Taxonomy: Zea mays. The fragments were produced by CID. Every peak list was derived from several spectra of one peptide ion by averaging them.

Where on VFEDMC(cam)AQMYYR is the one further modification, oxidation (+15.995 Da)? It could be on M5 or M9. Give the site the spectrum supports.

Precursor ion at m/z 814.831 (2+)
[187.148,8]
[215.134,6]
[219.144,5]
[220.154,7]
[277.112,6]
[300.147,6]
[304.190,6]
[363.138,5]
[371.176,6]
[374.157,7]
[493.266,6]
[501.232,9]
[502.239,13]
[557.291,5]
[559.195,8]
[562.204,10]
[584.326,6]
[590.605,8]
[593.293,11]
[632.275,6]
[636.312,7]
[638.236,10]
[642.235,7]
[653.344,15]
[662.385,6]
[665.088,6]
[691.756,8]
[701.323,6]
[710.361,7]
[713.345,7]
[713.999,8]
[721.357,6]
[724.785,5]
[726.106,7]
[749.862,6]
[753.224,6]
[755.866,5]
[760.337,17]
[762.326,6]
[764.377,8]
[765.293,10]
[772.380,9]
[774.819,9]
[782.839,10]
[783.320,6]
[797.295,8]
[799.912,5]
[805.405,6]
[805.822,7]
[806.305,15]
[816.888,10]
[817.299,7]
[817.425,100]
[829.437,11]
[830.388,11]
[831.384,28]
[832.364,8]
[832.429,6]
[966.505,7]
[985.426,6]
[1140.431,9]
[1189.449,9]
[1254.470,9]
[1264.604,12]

The peptide is VFEDM(ox)C(cam)AQMYYR; the site is M5. b5 at 638.236, y5 at 760.337 and y6 at 831.384 will fit M5 but will not fit M9.

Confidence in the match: 99%
Peak labels:
a2	219.144
y3	501.232
y4	632.275
b5	638.236
y10^2+	691.756
y5	760.337
y11^2+	765.293
prec-H2O^2+	805.822
prec-NH3^2+	806.305
y6	831.384
y9-CH4SO	1189.449